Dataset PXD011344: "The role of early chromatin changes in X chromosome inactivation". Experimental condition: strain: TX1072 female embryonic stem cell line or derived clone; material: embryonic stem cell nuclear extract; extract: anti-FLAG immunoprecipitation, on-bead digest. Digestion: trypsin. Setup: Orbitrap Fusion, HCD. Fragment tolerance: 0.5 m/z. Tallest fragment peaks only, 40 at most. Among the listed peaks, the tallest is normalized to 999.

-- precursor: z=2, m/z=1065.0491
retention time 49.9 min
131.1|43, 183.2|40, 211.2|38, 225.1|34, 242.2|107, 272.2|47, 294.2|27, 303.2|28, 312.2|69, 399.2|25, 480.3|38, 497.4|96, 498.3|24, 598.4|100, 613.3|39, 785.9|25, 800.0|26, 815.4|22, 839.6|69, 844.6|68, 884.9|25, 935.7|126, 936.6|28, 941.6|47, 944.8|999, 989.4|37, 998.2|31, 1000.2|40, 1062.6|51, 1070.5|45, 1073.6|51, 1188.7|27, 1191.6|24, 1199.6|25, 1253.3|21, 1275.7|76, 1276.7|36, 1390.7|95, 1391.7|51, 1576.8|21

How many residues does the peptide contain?
It contains 19 residues.

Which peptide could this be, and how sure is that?
LQPLTSVDSDNDFVTPKPR
Probability: 99%

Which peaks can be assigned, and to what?
y17++ 944.8
y17-H2O++ 935.7
b2 242.2
y5 598.4
y4 497.4
y12 1390.7
y11 1275.7
y15++ 839.6
y7 844.6
y12 M+1 1391.7
y9 1073.6
y2 272.2
y4-NH3 480.3
y11 M+1 1276.7
b2-NH3 225.1
y10 1188.7
y4 M+1 498.3
y14 1576.8

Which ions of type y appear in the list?
y2, y4, y5, y7, y9, y10, y11, y12, y14, y15 and y17.